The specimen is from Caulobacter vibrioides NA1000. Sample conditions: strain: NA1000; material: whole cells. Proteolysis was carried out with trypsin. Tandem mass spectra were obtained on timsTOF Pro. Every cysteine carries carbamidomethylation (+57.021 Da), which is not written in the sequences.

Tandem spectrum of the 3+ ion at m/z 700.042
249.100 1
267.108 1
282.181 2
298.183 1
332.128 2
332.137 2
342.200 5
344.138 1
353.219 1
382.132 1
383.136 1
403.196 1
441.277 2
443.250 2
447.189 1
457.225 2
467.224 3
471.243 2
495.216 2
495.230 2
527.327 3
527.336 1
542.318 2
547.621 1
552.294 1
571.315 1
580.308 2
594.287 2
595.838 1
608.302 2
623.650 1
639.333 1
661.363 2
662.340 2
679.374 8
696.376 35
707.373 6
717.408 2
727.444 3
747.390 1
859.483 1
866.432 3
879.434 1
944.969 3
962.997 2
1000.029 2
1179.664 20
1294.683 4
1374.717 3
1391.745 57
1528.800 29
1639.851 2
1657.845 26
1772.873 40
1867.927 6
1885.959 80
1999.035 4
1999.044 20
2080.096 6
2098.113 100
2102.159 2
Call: VLIDEHPDAYYVRPALAR (confidence 99%)
PTMs: none | Formula: C96H148N26O27 | Calculated monoisotopic mass: 2097.1007 Da | Explained intensity: 85% | Backbone bonds with an ion: 9 of 17 | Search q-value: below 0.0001 | Protein match: aldehyde dehydrogenase (NAD(+)) (CCNA_01274, A0A0H3C7Q9) | Species: Caulobacter vibrioides | Neutral mass: 2097.104 Da
Annotated peaks:
internal EH-H2O	249.100
internal EH	267.108
internal PAL	282.181
internal LID	342.200
internal PALA	353.219
internal PDAY	447.189
internal LIDE	471.243
y5+	527.327
y11-NH3++	639.333
a6+	679.374
y12++	696.376
b6+	707.373
y17++	1000.029
y10+	1179.664
y11+	1294.683
y12-NH3+	1374.717
y12+	1391.745
y13+	1528.800
y14+	1657.845
y15+	1772.873
y16+	1885.959
y17+	1999.044
precursor+	2098.113